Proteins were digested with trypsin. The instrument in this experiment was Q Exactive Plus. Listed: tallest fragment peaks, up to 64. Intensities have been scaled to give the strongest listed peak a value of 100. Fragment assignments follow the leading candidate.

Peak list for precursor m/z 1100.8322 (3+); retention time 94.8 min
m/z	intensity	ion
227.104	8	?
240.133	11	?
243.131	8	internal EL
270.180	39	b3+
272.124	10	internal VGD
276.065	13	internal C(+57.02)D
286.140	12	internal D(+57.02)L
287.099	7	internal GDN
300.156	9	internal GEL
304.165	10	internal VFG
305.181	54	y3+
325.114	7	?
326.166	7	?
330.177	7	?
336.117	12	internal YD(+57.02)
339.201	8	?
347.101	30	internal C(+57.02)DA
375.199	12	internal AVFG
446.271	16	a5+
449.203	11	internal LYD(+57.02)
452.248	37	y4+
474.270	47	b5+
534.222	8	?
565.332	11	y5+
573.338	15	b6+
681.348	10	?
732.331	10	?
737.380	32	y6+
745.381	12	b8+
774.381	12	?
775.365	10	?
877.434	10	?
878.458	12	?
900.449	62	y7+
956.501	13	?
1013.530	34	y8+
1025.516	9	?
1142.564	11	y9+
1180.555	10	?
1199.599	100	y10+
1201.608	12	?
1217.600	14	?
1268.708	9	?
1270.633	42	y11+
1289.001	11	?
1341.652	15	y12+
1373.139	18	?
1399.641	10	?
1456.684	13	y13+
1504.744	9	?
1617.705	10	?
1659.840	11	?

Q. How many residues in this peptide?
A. It has 30 residues.

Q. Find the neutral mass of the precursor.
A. Applying (m/z − 1.00728) × 3 yields 3299.475 Da.

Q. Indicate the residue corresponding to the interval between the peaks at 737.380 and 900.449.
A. That is a gap of 163.069, so it matches tyrosine (Y) (residue mass 163.063).

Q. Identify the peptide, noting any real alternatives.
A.
* VAVFGVGDQQSYGDNFC(+57.02)DAAGELYD(+57.02)LFSAK 0.90

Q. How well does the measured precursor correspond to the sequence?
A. The calculated m/z comes out at 1100.8312, for an error of +0.9 ppm.

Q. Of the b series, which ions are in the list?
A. b3, b5, b6 and b8.

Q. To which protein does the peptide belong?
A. Flavodoxin-like domain-containing protein (PTTT1_LOCUS35102, A0A8J9X989), residues 121 to 150.

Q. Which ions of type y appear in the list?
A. y3, y4, y5, y6, y7, y8, y9, y10, y11, y12 and y13.